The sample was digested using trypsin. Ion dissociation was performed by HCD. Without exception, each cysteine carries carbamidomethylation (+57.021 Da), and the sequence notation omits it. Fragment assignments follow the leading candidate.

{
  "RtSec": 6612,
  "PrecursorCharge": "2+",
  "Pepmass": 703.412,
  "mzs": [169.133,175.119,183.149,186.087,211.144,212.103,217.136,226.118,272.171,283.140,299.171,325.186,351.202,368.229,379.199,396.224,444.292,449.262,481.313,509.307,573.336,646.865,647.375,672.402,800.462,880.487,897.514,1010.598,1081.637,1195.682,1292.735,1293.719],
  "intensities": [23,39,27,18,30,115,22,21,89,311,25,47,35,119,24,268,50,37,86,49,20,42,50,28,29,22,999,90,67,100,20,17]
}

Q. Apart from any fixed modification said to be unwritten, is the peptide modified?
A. No.

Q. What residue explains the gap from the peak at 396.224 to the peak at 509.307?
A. With a residue mass of 113.084, leucine or isoleucine (L/I) matches the gap of 113.083.

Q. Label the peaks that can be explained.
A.
175.119  y1
183.149  a2
186.087  internal-NA
211.144  b2
212.103  internal-PN
226.118  internal-PQ
283.140  internal-PNA
299.171  internal-NAL
325.186  b3
368.229  a4
379.199  b4-NH3
396.224  b4
444.292  y4
449.262  y8^2
481.313  a5
509.307  b5
573.336  y5
646.865  y12^2
672.402  y6
800.462  y7
880.487  y8-NH3
897.514  y8
1010.598  y9
1081.637  y10
1195.682  y11
1292.735  y12

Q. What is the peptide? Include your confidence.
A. {"IPNALPQVEGVIR": "confident, 99%"}

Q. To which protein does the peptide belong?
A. N-succinylglutamate 5-semialdehyde dehydrogenase (B9G79_17635, A0A1Z3NCT5, Bdellovibrio bacteriovorus), residues 133 to 145 (other genes whose proteins hold it: 2).